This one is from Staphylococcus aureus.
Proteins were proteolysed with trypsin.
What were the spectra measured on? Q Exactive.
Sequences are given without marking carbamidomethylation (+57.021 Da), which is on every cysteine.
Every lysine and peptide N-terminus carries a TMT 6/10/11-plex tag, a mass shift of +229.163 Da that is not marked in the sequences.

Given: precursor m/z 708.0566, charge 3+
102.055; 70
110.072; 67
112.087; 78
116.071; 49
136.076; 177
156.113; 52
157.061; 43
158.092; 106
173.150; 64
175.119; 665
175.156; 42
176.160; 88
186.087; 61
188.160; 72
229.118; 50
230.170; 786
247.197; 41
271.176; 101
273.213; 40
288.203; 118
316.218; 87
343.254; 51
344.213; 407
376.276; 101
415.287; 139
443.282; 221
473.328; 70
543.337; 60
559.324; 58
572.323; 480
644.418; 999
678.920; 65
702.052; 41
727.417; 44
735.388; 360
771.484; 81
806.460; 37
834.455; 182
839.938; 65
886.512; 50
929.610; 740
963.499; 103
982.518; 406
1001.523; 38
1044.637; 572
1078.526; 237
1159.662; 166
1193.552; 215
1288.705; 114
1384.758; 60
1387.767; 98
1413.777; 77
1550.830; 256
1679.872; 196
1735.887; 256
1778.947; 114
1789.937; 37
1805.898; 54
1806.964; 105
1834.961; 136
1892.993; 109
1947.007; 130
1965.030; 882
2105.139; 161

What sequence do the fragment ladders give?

The precursor ion (m/z 708.0566, charge 3+) has a neutral mass of 2121.148 Da.

Take water plus a proton (19.018) as the start and read the y series from the C-terminus:
y1 175.119: +156.101 = R
y2 288.203: +113.084 = L/I
y ion 929.610: +641.407 = a gap, not read here
y ion 1044.637: +115.027 = D
y ion 1159.662: +115.025 = D
y ion 1288.705: +129.043 = E
y ion 1387.767: +99.062 = V
y ion 1679.872: +292.105 = a mass that would fit E + Y
y ion 1778.947: +99.075 = V
Delta mass, final y ion to intact peptide (MH+): 343.21 = N with the terminal +229.16

Take a proton (1.007) as the start and read the b series from the N-terminus:
b1 344.213: +343.206 = N with the terminal +229.16
b2 443.282: +99.069 = V
b3 572.323: +129.041 = E
b4 735.388: +163.065 = Y
b5 834.455: +99.067 = V
b6 963.499: +129.044 = E
b7 1078.526: +115.027 = D
b8 1193.552: +115.026 = D
b ion 1735.887: +542.335 = a gap, not read here
b ion 1834.961: +99.074 = V
Taking water and the last b ion from MH+ leaves 269.18 = a mass that would fit L/I + R

Sequence with mass gaps: NVEYVEDD<gap 542.335>VLR. Any L could be I.

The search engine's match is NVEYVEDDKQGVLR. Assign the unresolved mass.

542.335 = K[TMT6plex]QG (calculated 542.338)
The peptide's calculated mass is 2121.147 Da.

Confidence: almost certain, 99%
Peak labels:
| m/z | ion |
|---|---|
| 102.055 | Imm-E |
| 112.087 | Imm-R-17 |
| 136.076 | Imm-Y |
| 158.092 | y1-17 |
| 175.119 | y1 |
| 186.087 | internal-QG |
| 229.118 | internal-VE |
| 230.170 | intact tag |
| 271.176 | y2-17 |
| 288.203 | y2 |
| 316.218 | a1 |
| 344.213 | b1 |
| 415.287 | a2 |
| 443.282 | b2 |
| 572.323 | b3 |
| 702.052 | precursor-18^3+ |
| 735.388 | b4 |
| 806.460 | a5 |
| 834.455 | b5 |
| 839.938 | b10^2+ |
| 929.610 | y6 |
| 963.499 | b6 |
| 1044.637 | y7 |
| 1078.526 | b7 |
| 1159.662 | y8 |
| 1193.552 | b8 |
| 1288.705 | y9 |
| 1387.767 | y10 |
| 1679.872 | y12 |
| 1735.887 | b11 |
| 1778.947 | y13 |
| 1806.964 | a12 |
| 1834.961 | b12 |